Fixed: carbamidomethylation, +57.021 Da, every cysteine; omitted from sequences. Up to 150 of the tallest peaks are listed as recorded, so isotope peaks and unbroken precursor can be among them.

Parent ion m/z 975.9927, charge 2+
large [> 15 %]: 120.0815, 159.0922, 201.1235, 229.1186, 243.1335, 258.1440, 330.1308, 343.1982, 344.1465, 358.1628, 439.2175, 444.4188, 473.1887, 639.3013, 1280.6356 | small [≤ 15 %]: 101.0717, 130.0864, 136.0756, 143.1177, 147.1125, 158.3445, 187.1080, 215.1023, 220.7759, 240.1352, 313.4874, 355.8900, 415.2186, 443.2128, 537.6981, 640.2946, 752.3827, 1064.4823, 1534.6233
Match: VDDLEVWTQLLAEYEK
Est. probability: 99%
Modifications: none
Calculated mass: 1949.9622 Da
Share of listed intensity explained: 75%
Bonds covered: 7 of 15
Protein: Probable sugar-binding periplasmic protein (HMPREF9195_01802, A0AA87TFX1)
Observed mass: 1949.971 Da
Residues whose order the peaks leave open: V1-D2, E5-L10, A12-E13, Y14-E15
Peak labels: 101.07 is imm(Q); 130.09 is y1-NH3+; 136.08 is imm(Y); 147.11 is y1+; 159.09 is imm(W); 187.11 is a2+; 201.12 is int DL-CO; 215.10 is b2+; 229.12 is int DL; 243.13 is int LE; 258.14 is y2-H2O+; 330.13 is b3+; 343.20 is int TQL; 344.15 is int DDL; 358.16 is int DLE; 415.22 is a4+; 439.22 is y3+; 443.21 is b4+; 473.19 is int DDLE; 639.30 is y5+; 752.38 is y6+

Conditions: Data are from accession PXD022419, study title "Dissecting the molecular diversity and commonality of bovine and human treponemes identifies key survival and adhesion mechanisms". Sample conditions: material: cell pellet. Digestion enzyme: trypsin. MS instrument: Q Exactive.